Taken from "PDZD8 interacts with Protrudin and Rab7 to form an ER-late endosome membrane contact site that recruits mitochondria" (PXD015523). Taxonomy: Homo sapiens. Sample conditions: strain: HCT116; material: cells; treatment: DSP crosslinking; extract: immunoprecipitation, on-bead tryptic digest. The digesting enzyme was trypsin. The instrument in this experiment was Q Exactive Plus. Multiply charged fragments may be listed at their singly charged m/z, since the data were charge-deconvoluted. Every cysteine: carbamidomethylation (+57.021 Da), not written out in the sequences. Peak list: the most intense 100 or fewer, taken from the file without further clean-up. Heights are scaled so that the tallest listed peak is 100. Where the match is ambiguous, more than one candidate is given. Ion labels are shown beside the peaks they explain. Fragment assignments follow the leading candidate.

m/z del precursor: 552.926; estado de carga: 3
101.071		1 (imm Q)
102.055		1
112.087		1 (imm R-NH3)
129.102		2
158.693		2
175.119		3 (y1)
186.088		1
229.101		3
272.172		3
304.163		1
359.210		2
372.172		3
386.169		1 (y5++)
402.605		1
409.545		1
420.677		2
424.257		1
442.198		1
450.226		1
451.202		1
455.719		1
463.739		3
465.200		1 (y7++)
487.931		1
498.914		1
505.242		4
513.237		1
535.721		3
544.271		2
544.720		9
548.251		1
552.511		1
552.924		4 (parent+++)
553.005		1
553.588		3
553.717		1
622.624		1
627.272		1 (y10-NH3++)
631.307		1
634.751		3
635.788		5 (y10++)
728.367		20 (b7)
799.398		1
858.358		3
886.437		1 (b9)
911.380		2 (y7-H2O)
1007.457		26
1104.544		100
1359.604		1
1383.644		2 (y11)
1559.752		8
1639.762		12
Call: MAAIVNQSALCCYR
How sure: high
Formula: C68H113N21O21S3; Share of listed intensity explained: 16%; Source protein: Abnormal spindle-like microcephaly-associated protein (ASPM, Q8IZT6); Protein's organism: Homo sapiens; Residues whose order the peaks leave open: M1-A3, V5-Q7, S8-A9, L10-Y13